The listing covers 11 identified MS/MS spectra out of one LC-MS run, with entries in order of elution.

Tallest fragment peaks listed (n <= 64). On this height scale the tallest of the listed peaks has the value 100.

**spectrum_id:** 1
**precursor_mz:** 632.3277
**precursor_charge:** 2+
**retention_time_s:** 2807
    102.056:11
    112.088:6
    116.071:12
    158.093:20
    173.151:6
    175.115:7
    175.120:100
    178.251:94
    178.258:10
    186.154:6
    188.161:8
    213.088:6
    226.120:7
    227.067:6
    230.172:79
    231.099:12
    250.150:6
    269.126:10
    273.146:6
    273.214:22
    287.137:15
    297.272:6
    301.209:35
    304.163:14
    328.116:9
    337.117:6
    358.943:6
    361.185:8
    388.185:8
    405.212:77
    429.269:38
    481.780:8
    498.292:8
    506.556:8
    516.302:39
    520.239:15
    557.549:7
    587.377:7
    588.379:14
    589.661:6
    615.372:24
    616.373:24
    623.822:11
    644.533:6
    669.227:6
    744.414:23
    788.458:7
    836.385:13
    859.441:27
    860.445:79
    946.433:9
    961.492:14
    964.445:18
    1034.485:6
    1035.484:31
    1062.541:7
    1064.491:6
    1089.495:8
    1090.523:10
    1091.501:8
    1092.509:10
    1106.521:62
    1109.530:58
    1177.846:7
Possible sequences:
#1 (+229.16)-AQSVEDTER - 0.99
Mods: a TMT 6/10/11-plex tag on the N-terminus
Precursor mass error: +8.1 ppm
Residues the ladder does not order: none
What each peak is: y1 = 175.12; intact tag = 230.17; y3 = 405.21; b3 = 516.30; b2 = 429.27; b1 = 301.21; b6 = 859.44; b4 = 615.37; b5 = 744.41; a1 = 273.21; y1-NH3 = 158.09; y2-NH3 = 287.14; y4 = 520.24; y2 = 304.16; Imm-E = 102.06; b3-H2O = 498.29; y3-NH3 = 388.19; a4 = 587.38; Imm-R-NH3 = 112.09

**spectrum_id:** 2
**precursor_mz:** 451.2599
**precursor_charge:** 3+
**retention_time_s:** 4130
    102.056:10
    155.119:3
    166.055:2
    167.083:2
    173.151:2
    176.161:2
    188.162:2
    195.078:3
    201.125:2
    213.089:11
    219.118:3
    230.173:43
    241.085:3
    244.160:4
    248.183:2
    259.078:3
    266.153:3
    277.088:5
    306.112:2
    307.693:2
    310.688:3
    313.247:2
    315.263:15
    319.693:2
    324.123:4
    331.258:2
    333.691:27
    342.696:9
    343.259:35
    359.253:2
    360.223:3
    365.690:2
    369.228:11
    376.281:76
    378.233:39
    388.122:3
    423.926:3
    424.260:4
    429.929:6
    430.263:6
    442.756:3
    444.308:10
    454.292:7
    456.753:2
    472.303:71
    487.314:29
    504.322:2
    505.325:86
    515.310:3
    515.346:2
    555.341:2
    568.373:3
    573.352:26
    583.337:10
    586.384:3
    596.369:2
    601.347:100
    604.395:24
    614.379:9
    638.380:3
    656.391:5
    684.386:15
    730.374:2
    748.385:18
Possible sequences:
#1 (+229.16)-IEEM(+15.99)VEK(+229.16) - 0.99
Mods: a TMT 6/10/11-plex tag on the N-terminus, oxidation on M4 and a TMT 6/10/11-plex tag on K7
Precursor mass error: +8.0 ppm
Residues the ladder does not order: none
What each peak is: b3 = 601.35; y2 = 505.33; y1 = 376.28; b2 = 472.30; intact tag = 230.17; b1 = 343.26; y2-H2O = 487.31; a3 = 573.35; y3 = 604.40; b4 = 748.39; a1 = 315.26; b4-CH4SO = 684.39; b3-H2O = 583.34; a2 = 444.31; Imm-E = 102.06; b2-H2O = 454.29; p-CH4SO^3+ isotope = 430.26; p-CH4SO^3+ = 429.93; EM(+15.99) internal = 277.09; y2-H2O^2+ = 244.16; y3-H2O = 586.38; EM(+15.99)-H2O internal = 259.08; b4-H2O = 730.37; y1-NH3 = 359.25

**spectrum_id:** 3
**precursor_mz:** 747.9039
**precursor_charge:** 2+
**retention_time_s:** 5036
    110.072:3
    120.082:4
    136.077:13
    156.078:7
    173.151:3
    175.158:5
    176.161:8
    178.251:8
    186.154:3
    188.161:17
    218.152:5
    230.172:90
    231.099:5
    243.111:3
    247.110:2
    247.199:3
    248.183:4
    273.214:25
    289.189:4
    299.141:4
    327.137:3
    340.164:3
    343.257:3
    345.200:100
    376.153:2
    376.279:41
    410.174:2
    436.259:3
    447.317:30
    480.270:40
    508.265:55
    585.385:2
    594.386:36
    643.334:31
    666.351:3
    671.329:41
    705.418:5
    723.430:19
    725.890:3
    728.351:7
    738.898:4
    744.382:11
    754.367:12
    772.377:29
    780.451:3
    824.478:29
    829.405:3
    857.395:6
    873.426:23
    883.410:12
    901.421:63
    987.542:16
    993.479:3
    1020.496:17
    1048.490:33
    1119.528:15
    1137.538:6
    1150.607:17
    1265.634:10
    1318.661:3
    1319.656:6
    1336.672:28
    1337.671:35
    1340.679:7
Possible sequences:
#1 (+229.16)-DYYTEFAK(+229.16) - 0.99
Mods: a TMT 6/10/11-plex tag on the N-terminus and a TMT 6/10/11-plex tag on K8
Precursor mass error: +8.3 ppm
Residues the ladder does not order: none
What each peak is: b1 = 345.20; intact tag = 230.17; b5 = 901.42; b2 = 508.27; y1 = 376.28; b3 = 671.33; a2 = 480.27; y3 = 594.39; b6 = 1048.49; a3 = 643.33; y2 = 447.32; y5 = 824.48; b4 = 772.38; a5 = 873.43; y4 = 723.43; y7 = 1150.61; a6 = 1020.50; y6 = 987.54; b7 = 1119.53; Imm-Y = 136.08; b4-H2O = 754.37; b5-H2O = 883.41; a4 = 744.38; y4-H2O = 705.42; TE internal = 231.10; Imm-F = 120.08; p-H2O^2+ = 738.90; YY-CO internal = 299.14; YY internal = 327.14

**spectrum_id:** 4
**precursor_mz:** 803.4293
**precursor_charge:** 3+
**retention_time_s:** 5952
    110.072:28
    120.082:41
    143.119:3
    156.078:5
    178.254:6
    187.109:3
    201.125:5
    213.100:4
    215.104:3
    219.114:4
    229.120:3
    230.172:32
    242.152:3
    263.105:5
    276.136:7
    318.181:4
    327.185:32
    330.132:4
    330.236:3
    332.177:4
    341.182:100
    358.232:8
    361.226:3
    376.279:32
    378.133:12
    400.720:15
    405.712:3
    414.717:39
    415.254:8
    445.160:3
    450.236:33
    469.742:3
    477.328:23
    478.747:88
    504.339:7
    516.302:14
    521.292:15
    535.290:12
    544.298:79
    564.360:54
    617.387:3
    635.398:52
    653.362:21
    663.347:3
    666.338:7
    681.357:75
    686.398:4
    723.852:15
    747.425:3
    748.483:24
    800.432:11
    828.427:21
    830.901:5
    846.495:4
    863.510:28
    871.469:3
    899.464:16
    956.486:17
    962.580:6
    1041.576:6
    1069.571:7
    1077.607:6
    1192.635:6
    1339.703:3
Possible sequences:
#1 (+229.16)-QGEHFAGLFDDVDLASTK(+229.16) - 0.99
Mods: a TMT 6/10/11-plex tag on the N-terminus and a TMT 6/10/11-plex tag on K18
Precursor mass error: +9.8 ppm
Residues the ladder does not order: none
What each peak is: b4^2+ = 341.18; b7^2+ = 478.75; b3 = 544.30; b4 = 681.36; y3 = 564.36; y4 = 635.40; Imm-F = 120.08; b5^2+ = 414.72; b6^2+ = 450.24; intact tag = 230.17; y1 = 376.28; Imm-H = 110.07; y6 = 863.51; y5 = 748.48; y2 = 477.33; a4 = 653.36; b5 = 828.43; b7 = 956.49; b6 = 899.46; b11^2+ = 723.85; a3 = 516.30; FDD internal = 378.13; b8^2+ = 535.29; a5 = 800.43; b1 = 358.23; b2 = 415.25; b10^2+ = 666.34; FAG internal = 276.14; b8 = 1069.57; y7 = 962.58; y9 = 1192.64; a8 = 1041.58; y8 = 1077.61; DL-CO internal = 201.13; b13^2+ = 830.90; FD internal = 263.11; FA internal = 219.11; DDV internal = 330.13; b4-H2O^2+ = 332.18; a6 = 871.47; DV-CO internal = 187.11; AGL internal = 242.15; b4-H2O = 663.35; y10 = 1339.70; y4-H2O = 617.39; b7-H2O^2+ = 469.74; DV internal = 215.10; a1 = 330.24; DL internal = 229.12; b5-H2O^2+ = 405.71; DDVD internal = 445.16

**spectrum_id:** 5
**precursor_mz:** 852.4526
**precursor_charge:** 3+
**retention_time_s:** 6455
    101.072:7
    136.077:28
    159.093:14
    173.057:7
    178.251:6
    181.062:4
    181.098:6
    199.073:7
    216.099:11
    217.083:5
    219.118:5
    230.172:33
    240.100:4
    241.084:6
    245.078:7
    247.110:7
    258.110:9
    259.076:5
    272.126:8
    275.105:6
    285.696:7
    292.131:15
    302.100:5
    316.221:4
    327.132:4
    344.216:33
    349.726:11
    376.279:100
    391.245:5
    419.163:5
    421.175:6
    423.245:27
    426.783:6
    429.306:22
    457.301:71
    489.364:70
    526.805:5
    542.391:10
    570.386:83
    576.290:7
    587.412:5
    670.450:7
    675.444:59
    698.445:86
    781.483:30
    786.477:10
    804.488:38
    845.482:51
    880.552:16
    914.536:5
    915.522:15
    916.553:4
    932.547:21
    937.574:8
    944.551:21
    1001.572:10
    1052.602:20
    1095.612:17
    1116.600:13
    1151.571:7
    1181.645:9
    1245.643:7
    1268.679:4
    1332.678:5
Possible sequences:
#1 (+229.16)-NIIQM(+15.99)VGDESQYQEWLK(+229.16) - 0.99
Mods: a TMT 6/10/11-plex tag on the N-terminus, oxidation on M5 and a TMT 6/10/11-plex tag on K17
Precursor mass error: +8.5 ppm
Residues the ladder does not order: none
What each peak is: y1 = 376.28; b4 = 698.45; b3 = 570.39; b2 = 457.30; y2 = 489.36; y3 = 675.44; b5 = 845.48; y4 = 804.49; intact tag = 230.17; b1 = 344.22; b5-CH4SO = 781.48; Imm-Y = 136.08; a2 = 429.31; y5 = 932.55; b6 = 944.55; b8-CH4SO = 1052.60; y6 = 1095.61; b6-CH4SO = 880.55; y5-NH3 = 915.52; QY internal = 292.13; Imm-W = 159.09; b8 = 1116.60; SQ internal = 216.10; y4-H2O = 786.48; a3 = 542.39; b7 = 1001.57; QE internal = 258.11; b9-CH4SO = 1181.65; b7-CH4SO = 937.57; VGD internal = 272.13; a4 = 670.45; Imm-Q = 101.07; b9 = 1245.64; GD internal = 173.06; ES-H2O internal = 199.07; DE internal = 245.08; YQE internal = 421.18; GDE internal = 302.10; M(+15.99)VGD internal = 419.16; ES internal = 217.08; b10 = 1332.68; y5-H2O = 914.54; QE-H2O internal = 240.10; a6 = 916.55; a1 = 316.22; b10-CH4SO = 1268.68

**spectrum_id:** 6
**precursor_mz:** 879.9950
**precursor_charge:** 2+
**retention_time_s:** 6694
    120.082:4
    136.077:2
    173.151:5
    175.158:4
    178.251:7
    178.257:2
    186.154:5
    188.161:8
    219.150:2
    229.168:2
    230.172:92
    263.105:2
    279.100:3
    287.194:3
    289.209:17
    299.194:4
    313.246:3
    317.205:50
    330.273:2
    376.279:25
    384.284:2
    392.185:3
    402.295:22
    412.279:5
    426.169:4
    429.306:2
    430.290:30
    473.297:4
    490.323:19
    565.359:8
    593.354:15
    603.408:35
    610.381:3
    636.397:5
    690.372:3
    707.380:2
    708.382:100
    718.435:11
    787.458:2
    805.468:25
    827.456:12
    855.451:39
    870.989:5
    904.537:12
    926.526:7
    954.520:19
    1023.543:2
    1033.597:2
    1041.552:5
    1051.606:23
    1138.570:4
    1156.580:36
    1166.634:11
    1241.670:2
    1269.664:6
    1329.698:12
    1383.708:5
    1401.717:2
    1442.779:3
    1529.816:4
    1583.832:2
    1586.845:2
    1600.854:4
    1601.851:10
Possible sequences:
#1 (+229.16)-SIYDFVSDLNK(+229.16) - 0.99
Mods: a TMT 6/10/11-plex tag on the N-terminus and a TMT 6/10/11-plex tag on K11
Precursor mass error: +8.5 ppm
Residues the ladder does not order: none
What each peak is: b4 = 708.38; intact tag = 230.17; b1 = 317.21; b5 = 855.45; b8 = 1156.58; y3 = 603.41; b2 = 430.29; y1 = 376.28; y5 = 805.47; y7 = 1051.61; a2 = 402.30; b6 = 954.52; y2 = 490.32; a1 = 289.21; b3 = 593.35; y9 = 1329.70; y6 = 904.54; a5 = 827.46; y8 = 1166.63; y4 = 718.44; a3 = 565.36; a6 = 926.53; b9 = 1269.66; b7 = 1041.55; b10 = 1383.71; b2-H2O = 412.28; p-H2O^2+ = 870.99; b8-H2O = 1138.57; Imm-F = 120.08; y2-NH3 = 473.30; YDF internal = 426.17; IYD internal = 392.19; y10 = 1442.78; YD internal = 279.10; b4-H2O = 690.37; b7-H2O = 1023.54; y5-H2O = 787.46; Imm-Y = 136.08; DF internal = 263.11; y7-H2O = 1033.60; a9 = 1241.67

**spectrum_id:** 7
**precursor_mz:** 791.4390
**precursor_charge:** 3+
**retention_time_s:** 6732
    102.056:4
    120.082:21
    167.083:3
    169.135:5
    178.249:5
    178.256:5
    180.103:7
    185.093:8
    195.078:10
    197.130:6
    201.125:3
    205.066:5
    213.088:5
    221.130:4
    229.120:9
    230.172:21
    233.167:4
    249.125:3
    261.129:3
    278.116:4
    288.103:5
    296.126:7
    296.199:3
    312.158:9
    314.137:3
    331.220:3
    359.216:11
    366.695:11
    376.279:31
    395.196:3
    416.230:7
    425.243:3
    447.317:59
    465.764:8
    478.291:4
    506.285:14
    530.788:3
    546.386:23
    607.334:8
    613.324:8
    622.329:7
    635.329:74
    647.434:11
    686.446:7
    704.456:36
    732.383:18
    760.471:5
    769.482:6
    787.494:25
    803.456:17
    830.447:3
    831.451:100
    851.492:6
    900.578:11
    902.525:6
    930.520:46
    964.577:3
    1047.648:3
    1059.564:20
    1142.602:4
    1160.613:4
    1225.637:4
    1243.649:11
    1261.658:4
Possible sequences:
#1 (+229.16)-EFEPVVETTFLM(+15.99)GTVAK(+229.16) - 0.99
Mods: a TMT 6/10/11-plex tag on the N-terminus, oxidation on M12 and a TMT 6/10/11-plex tag on K17
Precursor mass error: +8.5 ppm
Residues the ladder does not order: none
What each peak is: b5 = 831.45; b3 = 635.33; y2 = 447.32; b6 = 930.52; y5 = 704.46; y1 = 376.28; y6-CH4SO = 787.49; y3 = 546.39; intact tag = 230.17; Imm-F = 120.08; b7 = 1059.56; b4 = 732.38; a5 = 803.46; b2 = 506.29; y4 = 647.43; y7-CH4SO = 900.58; b1 = 359.22; b9-H2O = 1243.65; VE internal = 229.12; a3 = 607.33; y5-H2O = 686.45; PV internal = 197.13; a6 = 902.53; y6 = 851.49; M(+15.99)G internal = 205.07; PV-CO internal = 169.14; b8-H2O = 1142.60; a2 = 478.29; TF-CO internal = 221.13; b9 = 1261.66; b8 = 1160.61; Imm-E = 102.06; TV internal = 201.13; y7 = 964.58; a1 = 331.22; TF internal = 249.13; y8-CH4SO = 1047.65; LM(+15.99) internal = 261.13; PVV internal = 296.20; EPVV internal = 425.24

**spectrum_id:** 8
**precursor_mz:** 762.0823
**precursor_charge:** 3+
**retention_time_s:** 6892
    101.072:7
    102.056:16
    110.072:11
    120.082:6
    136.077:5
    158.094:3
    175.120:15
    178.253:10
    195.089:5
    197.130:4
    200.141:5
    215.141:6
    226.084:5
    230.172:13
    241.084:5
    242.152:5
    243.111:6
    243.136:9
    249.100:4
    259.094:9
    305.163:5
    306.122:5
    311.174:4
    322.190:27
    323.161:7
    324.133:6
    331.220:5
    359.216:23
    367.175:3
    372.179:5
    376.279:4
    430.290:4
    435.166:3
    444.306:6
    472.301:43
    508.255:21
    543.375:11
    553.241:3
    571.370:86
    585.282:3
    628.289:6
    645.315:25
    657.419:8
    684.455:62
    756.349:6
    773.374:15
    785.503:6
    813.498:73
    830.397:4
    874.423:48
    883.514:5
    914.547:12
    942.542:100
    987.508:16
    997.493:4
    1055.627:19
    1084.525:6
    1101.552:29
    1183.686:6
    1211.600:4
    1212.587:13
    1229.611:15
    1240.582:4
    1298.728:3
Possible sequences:
#1 (+229.16)-ELVLEEIQNITQHGEFR - 0.99
Mods: a TMT 6/10/11-plex tag on the N-terminus
Precursor mass error: +8.3 ppm
Residues the ladder does not order: G14-E15
What each peak is: b6 = 942.54; b3 = 571.37; b5 = 813.50; b4 = 684.46; y7 = 874.42; b2 = 472.30; y9 = 1101.55; y2 = 322.19; y5 = 645.32; b1 = 359.22; y4 = 508.26; b7 = 1055.63; Imm-E = 102.06; y8 = 987.51; y10 = 1229.61; y6 = 773.37; y1 = 175.12; y10-NH3 = 1212.59; intact tag = 230.17; a6 = 914.55; Imm-H = 110.07; a3 = 543.38; LE internal = 243.14; EE internal = 259.09; y5^2+ = 323.16; Imm-Q = 101.07; a5 = 785.50; QN internal = 243.11; y5-NH3 = 628.29; y9-NH3 = 1084.53; b8 = 1183.69; y6-NH3 = 756.35; HGE internal = 324.13; Imm-F = 120.08; IT internal = 215.14; a2 = 444.31; EE-H2O internal = 241.08; IQ internal = 242.15; a1 = 331.22; HG internal = 195.09; y2-NH3 = 305.16; HGE-H2O internal = 306.12; LEE internal = 372.18; IT-H2O internal = 197.13; y10-H2O = 1211.60; y1-NH3 = 158.09; TQH internal = 367.18

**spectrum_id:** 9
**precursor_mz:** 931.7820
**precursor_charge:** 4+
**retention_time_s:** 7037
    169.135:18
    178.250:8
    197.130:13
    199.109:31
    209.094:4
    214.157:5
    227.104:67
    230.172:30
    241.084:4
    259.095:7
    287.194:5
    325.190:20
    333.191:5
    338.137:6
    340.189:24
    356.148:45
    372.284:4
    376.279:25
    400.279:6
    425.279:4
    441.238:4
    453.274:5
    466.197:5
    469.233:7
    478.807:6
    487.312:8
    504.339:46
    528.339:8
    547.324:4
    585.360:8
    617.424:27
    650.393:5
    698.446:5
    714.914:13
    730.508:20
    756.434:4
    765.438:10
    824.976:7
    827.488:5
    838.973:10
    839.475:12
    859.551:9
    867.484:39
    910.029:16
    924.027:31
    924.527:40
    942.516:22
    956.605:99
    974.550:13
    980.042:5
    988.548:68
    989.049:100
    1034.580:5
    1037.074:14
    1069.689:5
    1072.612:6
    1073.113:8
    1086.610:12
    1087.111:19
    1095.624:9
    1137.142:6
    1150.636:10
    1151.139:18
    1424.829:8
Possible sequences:
#1 (+229.16)-GLQGLEDK(+229.16)ETFGLEPVQPEEIPELIQK(+229.16) - 0.99
Mods: a TMT 6/10/11-plex tag on the N-terminus, a TMT 6/10/11-plex tag on K8 and a TMT 6/10/11-plex tag on K27
Precursor mass error: +10.7 ppm
Residues the ladder does not order: P18-E20
What each peak is: b14^2+ isotope = 989.05; y6 = 956.61; b14^2+ = 988.55; EP internal = 227.10; y2 = 504.34; PEE internal = 356.15; b13^2+ isotope = 924.53; b12^2+ = 867.48; b13^2+ = 924.03; EP-CO internal = 199.11; intact tag = 230.17; y3 = 617.42; y1 = 376.28; LEP internal = 340.19; b7 = 942.52; PVQ internal = 325.19; y4 = 730.51; b16^2+ isotope = 1087.11; b17^2+ isotope = 1151.14; PV-CO internal = 169.14; b15^2+ = 1037.07; PV internal = 197.13; b9^2+ = 714.91; b11^2+ isotope = 839.48; b16^2+ = 1086.61; b10^2+ = 765.44; b11^2+ = 838.97; b17^2+ = 1150.64; y5 = 859.55; b4 = 585.36; b3 = 528.34; y2-NH3 = 487.31; y10 = 1424.83; EE internal = 259.10; PEEI internal = 469.23; b2 = 400.28; y6^2+ = 478.81; PEE-H2O internal = 338.14; b14-NH3^2+ = 980.04; IPEL internal = 453.27; b5 = 698.45; b8^2+ = 650.39; b6 = 827.49; b1 = 287.19; y7 = 1069.69; EP-H2O internal = 209.09; a2 = 372.28; b10-H2O^2+ = 756.43; EE-H2O internal = 241.08

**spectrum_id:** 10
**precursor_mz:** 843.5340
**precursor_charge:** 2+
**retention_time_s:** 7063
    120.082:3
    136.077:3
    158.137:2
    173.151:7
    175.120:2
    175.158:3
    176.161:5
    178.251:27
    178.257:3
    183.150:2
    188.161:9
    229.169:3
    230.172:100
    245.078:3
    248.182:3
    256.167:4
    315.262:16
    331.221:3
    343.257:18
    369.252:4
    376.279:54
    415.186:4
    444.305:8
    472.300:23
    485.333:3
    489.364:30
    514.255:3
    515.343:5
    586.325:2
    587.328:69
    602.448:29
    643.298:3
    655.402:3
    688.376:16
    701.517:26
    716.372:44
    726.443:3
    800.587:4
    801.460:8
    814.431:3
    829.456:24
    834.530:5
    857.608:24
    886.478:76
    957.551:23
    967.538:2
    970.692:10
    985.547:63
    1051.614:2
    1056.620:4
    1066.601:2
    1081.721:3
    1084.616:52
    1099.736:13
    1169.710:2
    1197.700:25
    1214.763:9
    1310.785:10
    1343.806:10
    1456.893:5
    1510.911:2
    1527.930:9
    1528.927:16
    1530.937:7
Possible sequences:
#1 (+229.16)-LEDELGVVLLK(+229.16) - 0.99
Mods: a TMT 6/10/11-plex tag on the N-terminus and a TMT 6/10/11-plex tag on K11
Precursor mass error: +9.1 ppm
Residues the ladder does not order: none
What each peak is: intact tag = 230.17; b6 = 886.48; b3 = 587.33; b7 = 985.55; y1 = 376.28; b8 = 1084.62; b4 = 716.37; y2 = 489.36; y3 = 602.45; y4 = 701.52; b9 = 1197.70; y6 = 857.61; b5 = 829.46; b2 = 472.30; a7 = 957.55; b1 = 343.26; a1 = 315.26; a4 = 688.38; y8 = 1099.74; y7 = 970.69; b10 = 1310.79; y10 = 1343.81; y9 = 1214.76; a2 = 444.31; a5 = 801.46; p-H2O^2+ = 834.53; y5 = 800.59; a8 = 1056.62; GVV internal = 256.17; DELG internal = 415.19; LGVV internal = 369.25; ED internal = 245.08; y8-H2O = 1081.72; a9 = 1169.71; b7-H2O = 967.54; b8-H2O = 1066.60

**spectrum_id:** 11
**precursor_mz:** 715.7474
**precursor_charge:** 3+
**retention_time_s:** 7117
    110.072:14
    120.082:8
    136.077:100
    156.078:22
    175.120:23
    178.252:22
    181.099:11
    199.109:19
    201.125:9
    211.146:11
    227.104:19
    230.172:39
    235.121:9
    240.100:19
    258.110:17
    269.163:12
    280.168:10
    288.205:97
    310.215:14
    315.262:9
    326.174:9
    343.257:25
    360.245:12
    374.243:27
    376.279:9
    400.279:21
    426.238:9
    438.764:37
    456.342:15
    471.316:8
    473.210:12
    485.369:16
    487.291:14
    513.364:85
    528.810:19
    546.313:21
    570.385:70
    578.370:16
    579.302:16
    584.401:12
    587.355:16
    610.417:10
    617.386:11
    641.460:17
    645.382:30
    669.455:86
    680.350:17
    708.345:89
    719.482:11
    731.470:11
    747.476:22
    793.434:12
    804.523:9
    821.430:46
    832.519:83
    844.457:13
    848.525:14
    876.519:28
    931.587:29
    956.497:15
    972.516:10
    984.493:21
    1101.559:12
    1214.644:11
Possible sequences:
#1 (+229.16)-LINVYVLEQQEIADIR - 0.99
Mods: a TMT 6/10/11-plex tag on the N-terminus
Precursor mass error: +7.4 ppm
Residues the ladder does not order: Q10-E11, I12-D14
What each peak is: Imm-Y = 136.08; y2 = 288.21; b4 = 669.46; b5 = 832.52; b3 = 570.39; intact tag = 230.17; b6 = 931.59; b1 = 343.26; y1 = 175.12; a4 = 641.46; y5 = 587.36; b2 = 456.34; y7 = 844.46; y9 = 1101.56; y10 = 1214.64; y8 = 972.52; a1 = 315.26; a5 = 804.52

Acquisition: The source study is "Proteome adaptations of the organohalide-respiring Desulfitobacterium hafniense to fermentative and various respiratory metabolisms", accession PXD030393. The sample derives from Desulfitobacterium hafniense DCB-2. Sample details: strain: DCB-2; material: cells; extract: OFF-Gel peptide fraction; fraction: 01. Protease for the digest: trypsin. Data were collected with HCD fragmentation on Orbitrap Fusion Lumos.